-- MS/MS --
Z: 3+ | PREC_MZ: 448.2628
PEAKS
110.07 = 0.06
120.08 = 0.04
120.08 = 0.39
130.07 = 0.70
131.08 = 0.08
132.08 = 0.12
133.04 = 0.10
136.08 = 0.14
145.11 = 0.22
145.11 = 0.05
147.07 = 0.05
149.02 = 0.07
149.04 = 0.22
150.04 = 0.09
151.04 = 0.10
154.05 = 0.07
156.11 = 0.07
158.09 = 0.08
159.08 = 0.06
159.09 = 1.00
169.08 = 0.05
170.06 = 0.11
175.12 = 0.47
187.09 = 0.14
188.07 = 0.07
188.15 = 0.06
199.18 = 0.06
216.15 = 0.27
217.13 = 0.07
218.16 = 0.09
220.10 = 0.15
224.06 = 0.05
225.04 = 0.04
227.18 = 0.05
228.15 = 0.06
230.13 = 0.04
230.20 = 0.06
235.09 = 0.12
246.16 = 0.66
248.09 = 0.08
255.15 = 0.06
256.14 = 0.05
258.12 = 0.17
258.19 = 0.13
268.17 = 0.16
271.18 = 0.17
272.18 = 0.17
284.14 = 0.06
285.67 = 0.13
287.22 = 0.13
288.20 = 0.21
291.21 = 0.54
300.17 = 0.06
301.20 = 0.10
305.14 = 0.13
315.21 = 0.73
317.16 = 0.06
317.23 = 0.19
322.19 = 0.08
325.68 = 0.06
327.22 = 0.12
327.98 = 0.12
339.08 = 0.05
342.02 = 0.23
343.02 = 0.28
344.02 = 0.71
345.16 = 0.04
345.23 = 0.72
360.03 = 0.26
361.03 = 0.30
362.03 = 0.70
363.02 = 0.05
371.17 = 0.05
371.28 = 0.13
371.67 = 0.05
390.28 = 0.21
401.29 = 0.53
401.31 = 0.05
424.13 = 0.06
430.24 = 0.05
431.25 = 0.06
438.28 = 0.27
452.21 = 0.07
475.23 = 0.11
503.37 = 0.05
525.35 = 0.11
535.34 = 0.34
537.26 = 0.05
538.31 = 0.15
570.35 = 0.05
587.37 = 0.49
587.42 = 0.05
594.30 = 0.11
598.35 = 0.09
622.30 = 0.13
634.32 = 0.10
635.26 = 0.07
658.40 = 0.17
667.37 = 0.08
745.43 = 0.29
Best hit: (+144.10)-AVPWSAWIIR
Reliability: 0.99
Not ruled out: none
Modified residues: an iTRAQ 4-plex tag on the N-terminus
Monoisotopic mass: 1341.7679 Da
Intensity explained: 30%
Cleavages seen: 8 of 9
From protein: Transmembrane protein 239 (Tmem239, Q9DA47)
Measured neutral mass: 1341.767 Da
Residues the ladder does not order: P3-W4
Matched peaks: y1 +R = 175.12; y2 +I = 288.20; y3 +I = 401.29; y4 +W = 587.37; y5 +A = 658.40; y6 +S = 745.43; b1 +(+144.10)-A = 216.15; b2 +V = 315.21; b4 +PW = 598.35; y1-NH3 = 158.09; y2-NH3 = 271.18; y4-NH3^2 = 285.67; b5-H2O = 667.37; a1 = 188.15; a2 = 287.22; a4 = 570.35; int(WSA) = 345.16; int(PWS) = 371.17; imm(W) = 159.09; tag ion = 145.11

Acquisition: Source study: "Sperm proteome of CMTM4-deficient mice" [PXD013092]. Sample source (organism): Mus musculus. Digestion protease: trypsin. Measurements were performed with Q Exactive as the instrument.